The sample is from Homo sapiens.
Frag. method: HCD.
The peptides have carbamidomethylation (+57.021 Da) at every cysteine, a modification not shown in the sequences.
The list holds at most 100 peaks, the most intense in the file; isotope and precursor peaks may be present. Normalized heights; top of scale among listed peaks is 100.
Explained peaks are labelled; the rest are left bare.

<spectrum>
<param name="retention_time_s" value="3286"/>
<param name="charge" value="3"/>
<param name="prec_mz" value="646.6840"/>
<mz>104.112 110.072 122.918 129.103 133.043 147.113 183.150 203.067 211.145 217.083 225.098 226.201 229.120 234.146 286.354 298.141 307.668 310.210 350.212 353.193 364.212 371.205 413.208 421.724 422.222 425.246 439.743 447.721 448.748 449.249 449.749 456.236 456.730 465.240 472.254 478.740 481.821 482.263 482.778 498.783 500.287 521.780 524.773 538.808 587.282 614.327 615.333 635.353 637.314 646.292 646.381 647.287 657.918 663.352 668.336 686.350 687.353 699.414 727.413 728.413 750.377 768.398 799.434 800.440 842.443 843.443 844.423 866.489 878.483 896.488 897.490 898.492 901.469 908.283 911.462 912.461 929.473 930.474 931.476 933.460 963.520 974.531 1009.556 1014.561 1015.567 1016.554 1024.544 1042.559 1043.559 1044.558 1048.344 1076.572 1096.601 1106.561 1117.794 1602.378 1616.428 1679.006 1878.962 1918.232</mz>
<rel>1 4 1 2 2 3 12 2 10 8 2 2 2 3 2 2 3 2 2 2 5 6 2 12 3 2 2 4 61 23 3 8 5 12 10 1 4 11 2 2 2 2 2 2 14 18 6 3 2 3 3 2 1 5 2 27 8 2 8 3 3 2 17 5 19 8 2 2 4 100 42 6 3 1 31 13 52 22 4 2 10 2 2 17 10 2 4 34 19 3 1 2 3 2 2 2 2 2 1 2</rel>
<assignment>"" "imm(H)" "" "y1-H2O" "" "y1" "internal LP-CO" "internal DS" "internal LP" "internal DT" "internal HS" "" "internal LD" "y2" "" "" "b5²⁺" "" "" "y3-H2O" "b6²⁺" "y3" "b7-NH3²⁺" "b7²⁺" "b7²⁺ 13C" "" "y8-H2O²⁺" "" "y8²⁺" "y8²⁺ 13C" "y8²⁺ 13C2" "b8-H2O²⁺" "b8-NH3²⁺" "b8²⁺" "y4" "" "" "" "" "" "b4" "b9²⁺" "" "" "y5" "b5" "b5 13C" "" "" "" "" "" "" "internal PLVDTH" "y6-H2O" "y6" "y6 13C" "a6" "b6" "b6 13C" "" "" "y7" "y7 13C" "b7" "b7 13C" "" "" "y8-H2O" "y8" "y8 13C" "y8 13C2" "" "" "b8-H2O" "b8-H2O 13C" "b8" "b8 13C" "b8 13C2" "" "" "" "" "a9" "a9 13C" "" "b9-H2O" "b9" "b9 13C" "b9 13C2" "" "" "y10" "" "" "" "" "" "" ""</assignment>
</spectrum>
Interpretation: LRETNLDSLPLVDTHSK
Certainty: 99%
Molecular formula: C83H140N24O29 | Theoretical neutral mass: 1937.0218 Da | Species: Homo sapiens